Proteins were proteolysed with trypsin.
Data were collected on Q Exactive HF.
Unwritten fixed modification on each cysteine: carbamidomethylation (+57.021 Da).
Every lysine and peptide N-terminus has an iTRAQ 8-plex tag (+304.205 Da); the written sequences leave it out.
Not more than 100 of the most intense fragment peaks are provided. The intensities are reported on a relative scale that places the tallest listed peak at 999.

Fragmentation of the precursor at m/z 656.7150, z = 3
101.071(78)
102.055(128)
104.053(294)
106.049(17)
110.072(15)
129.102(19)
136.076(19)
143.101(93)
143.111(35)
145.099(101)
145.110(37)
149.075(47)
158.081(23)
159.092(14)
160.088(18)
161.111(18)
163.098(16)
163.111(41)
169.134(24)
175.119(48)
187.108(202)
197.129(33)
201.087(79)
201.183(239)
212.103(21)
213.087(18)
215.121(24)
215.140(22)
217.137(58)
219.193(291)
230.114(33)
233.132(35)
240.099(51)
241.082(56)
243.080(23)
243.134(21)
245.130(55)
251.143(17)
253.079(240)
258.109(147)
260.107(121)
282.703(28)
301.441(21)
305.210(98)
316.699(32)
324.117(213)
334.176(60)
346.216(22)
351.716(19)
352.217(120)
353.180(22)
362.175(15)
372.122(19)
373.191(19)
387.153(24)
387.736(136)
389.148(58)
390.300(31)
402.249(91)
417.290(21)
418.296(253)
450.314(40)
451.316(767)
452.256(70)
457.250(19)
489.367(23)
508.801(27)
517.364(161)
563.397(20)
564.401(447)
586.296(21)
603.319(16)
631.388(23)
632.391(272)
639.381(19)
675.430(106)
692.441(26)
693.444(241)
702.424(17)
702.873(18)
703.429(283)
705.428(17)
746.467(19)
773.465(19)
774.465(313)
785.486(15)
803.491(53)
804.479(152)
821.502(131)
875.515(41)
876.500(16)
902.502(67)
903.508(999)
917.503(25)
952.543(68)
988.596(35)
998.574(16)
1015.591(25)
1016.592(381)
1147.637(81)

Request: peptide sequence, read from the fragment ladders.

The 3+ precursor at m/z 656.7150 corresponds to a neutral mass of 1967.123 Da.

We read the y series from the C-terminus, starting from water plus a proton (19.018):
y1 451.316: +432.298 = K(+304.21)
y2 564.401: +113.085 = L/I
y3 693.444: +129.043 = E
y4 821.502: +128.058 = Q
y5 952.543: +131.041 = M
From the last y ion to the whole peptide (MH+): 1015.59 = a gap, not read here

Here is the b series, read from the N-terminus and starting from a proton (1.007):
b1 418.296: +417.289 = L/I with the terminal +304.21
b2 517.364: +99.068 = V
b3 632.391: +115.027 = D
b4 703.429: +71.038 = A
b5 774.465: +71.036 = A
b6 903.508: +129.043 = E
b7 1016.592: +113.084 = L/I
b8 1147.637: +131.045 = M

The matched peptide reads LVDAAELMQEIK and has a calculated mass of 1967.122 Da. These steps cannot tell L from I.

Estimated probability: 0.99
What each peak is:
- y1, 451.32
- y2, 564.40
- y2²⁺, 282.70
- y3, 693.44
- y4, 821.50
- y5, 952.54
- b1, 418.30
- b2, 517.36
- b3, 632.39
- b4, 703.43
- b5, 774.47
- b6, 903.51
- b7, 1016.59
- b8, 1147.64
- y3-H2O, 675.43
- y4-H2O, 803.49
- y4-NH3, 804.48
- y4-H2O²⁺, 402.25
- b7-H2O, 998.57
- a1, 390.30
- a2, 489.37
- a5, 746.47
- a6, 875.52
- a7, 988.60
- internal-AE, 201.09
- internal-EL-CO, 215.14
- internal-LM-CO, 217.14
- internal-QE-CO, 230.11
- internal-QE-H2O, 240.10
- internal-EL, 243.13
- internal-LM, 245.13
- internal-QE, 258.11
- internal-MQ, 260.11
- internal-LMQ, 373.19
- internal-DAAE, 387.15
- internal-MQE, 389.15
- imm(Q), 101.07
- imm(E), 102.06
- imm(M), 104.05
- whole tag, 305.21